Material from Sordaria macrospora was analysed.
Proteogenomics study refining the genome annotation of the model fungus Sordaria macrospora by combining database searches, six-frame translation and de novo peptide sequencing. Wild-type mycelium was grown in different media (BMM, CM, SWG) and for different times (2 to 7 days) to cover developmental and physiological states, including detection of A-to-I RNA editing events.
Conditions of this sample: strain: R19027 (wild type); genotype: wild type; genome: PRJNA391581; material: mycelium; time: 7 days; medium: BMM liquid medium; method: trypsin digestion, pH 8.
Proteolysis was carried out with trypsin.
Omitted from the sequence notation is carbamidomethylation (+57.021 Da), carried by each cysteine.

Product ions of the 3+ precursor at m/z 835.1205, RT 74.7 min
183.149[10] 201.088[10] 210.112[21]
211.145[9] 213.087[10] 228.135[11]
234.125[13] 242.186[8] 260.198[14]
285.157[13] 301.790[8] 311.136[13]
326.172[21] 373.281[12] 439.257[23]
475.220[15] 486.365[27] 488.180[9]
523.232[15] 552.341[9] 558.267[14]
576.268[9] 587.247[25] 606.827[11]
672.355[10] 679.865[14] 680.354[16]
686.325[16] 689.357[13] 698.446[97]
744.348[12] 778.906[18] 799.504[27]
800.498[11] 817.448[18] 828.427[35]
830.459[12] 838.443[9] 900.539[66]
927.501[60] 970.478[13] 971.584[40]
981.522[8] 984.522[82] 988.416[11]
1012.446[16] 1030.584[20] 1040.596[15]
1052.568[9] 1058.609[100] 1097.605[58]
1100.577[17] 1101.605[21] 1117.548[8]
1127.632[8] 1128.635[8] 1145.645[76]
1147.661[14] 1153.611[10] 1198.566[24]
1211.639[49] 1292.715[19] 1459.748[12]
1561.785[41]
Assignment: KLPNM(ox)EVVGLNFSSATTPDLLIK (prob. 99%)
Elemental formula: C112H187N27O35S | Precursor error: -0.3 ppm | Explained intensity: 67% | Cleavages seen: 15 of 22 | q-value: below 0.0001 | From protein: Dynein heavy chain, cytoplasmic (SMACR_00761, A0A8S9A2I0) | Residues: 2621-2643 | Neutral mass: 2502.340 Da
Peak assignments: 1058.609 [y10]; 698.446 [y6]; 984.522 [b9]; 1145.645 [y11]; 900.539 [y8]; 927.501 [b8]; 1097.605 [b10]; 1211.639 [b11]; 971.584 [y9]; 828.427 [b7]; 799.504 [y7]; 486.365 [y4]; 587.247 [internal PNM(ox)EV]; 439.257 [internal PDLL]; 326.172 [internal PDL]; 1292.715 [y12]; 475.220 [internal M(ox)EVV]; 1040.596 [y10-H2O]; 260.198 [y2]; 679.865 [b12^2+]; 285.157 [internal GLN]; 373.281 [y3]; 228.135 [internal LN]; 213.087 [internal PD]; 183.149 [internal LP-CO]; 211.145 [internal LP]; 488.180 [internal PNM(ox)E]; 552.341 [internal PDLLI]; 242.186 [b2]; 1128.635 [y11-NH3]; 1127.632 [y11-H2O]